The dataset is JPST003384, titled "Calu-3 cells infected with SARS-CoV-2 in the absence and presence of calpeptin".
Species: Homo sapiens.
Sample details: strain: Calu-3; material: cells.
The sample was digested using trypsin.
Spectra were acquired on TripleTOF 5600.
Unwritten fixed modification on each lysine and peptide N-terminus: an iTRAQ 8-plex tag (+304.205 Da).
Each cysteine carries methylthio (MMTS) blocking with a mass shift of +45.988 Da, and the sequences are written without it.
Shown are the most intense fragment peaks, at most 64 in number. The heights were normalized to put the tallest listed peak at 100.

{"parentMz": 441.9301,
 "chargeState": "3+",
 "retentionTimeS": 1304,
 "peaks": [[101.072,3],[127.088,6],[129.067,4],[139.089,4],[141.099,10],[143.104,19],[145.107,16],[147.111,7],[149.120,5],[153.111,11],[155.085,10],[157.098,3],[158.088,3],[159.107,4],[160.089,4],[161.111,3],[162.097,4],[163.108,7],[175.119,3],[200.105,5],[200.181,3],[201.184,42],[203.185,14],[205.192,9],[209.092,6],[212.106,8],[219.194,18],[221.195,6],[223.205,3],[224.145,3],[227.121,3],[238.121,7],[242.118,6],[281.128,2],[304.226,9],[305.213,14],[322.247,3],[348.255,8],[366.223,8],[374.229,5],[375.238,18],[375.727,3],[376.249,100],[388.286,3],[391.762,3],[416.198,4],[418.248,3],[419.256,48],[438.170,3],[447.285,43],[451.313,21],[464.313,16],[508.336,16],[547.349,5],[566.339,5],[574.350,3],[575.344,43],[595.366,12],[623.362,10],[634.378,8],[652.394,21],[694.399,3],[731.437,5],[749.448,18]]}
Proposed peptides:
1. AAQPGSGK | confident, 99%
Elemental formula: C43[13C]14H98N16[15N]2O17
Monoisotopic mass: 1322.7768 Da
Mass error: -6.3 ppm
Explained intensity: 45%
Cleavages seen: 7 of 7
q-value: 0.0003
Source protein: Lupus La protein (SSB, P05455)
Protein's organism: Homo sapiens
Precursor neutral mass: 1322.768 Da
Peaks accounted for:
451.31,y1
508.34,y2
595.37,y3
652.39,y4
749.45,y5
376.25,b1
447.29,b2
575.34,b3
634.38,y4-H2O
731.44,y5-H2O
366.22,y5-H2O²⁺
348.26,a1
547.35,a3
101.07,immonium Q
305.21,whole tag